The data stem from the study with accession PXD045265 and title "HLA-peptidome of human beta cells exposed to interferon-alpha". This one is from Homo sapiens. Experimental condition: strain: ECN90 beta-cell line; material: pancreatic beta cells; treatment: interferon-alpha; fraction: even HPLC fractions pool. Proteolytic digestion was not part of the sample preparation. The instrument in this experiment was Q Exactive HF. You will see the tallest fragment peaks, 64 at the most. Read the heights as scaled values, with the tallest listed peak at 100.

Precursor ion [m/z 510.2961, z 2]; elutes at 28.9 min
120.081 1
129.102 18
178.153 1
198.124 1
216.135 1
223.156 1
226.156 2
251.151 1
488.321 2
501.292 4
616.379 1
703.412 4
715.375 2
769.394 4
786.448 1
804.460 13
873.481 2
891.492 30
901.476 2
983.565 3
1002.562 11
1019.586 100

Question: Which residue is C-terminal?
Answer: The residue is arginine (R).

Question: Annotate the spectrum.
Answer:
* 488.321 = y4
* 616.379 = y5 +Q
* 703.412 = y6 +S
* 804.460 = y7 +T
* 891.492 = y8 +S
* 216.135 = b2 +KS
* 786.448 = y7-H2O
* 873.481 = y8-H2O
* 198.124 = b2-H2O
* 501.292 = prec-H2O²⁺
* 1019.586 = prec

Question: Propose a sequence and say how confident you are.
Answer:
  KSTSQLLSR (prob. 95%)
  KSTSRIAGLS (prob. 5%)